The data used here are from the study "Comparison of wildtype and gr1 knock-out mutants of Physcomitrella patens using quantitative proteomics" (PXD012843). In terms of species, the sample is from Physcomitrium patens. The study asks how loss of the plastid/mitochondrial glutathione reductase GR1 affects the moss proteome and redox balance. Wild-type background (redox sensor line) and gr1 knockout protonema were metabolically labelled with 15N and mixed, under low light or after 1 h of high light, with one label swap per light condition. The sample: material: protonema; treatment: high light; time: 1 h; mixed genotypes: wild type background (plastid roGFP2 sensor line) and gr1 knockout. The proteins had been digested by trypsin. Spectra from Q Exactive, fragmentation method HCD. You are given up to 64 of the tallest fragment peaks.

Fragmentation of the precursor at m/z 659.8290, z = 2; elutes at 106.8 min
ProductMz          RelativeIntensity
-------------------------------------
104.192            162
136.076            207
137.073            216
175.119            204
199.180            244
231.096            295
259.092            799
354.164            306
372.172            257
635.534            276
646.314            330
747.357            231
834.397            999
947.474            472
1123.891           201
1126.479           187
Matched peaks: 175.119 y1, 646.314 y5, 747.357 y6, 834.397 y7, 947.474 y8, 259.092 b2, 372.172 b3, 354.164 b3-H2O, 231.096 a2
Match: EELLSTVEENR [secure, 99%]
Molecular formula: C54H91N15O23
Mass error: +1.7 ppm
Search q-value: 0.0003
Protein: Puromycin-sensitive aminopeptidase (LOC112277956, A0A2K1IBD5)
Residues: 812-822
Protein's organism: Physcomitrium patens
Measured neutral mass: 1317.643 Da
Order not fixed by the main ion series: V7-N10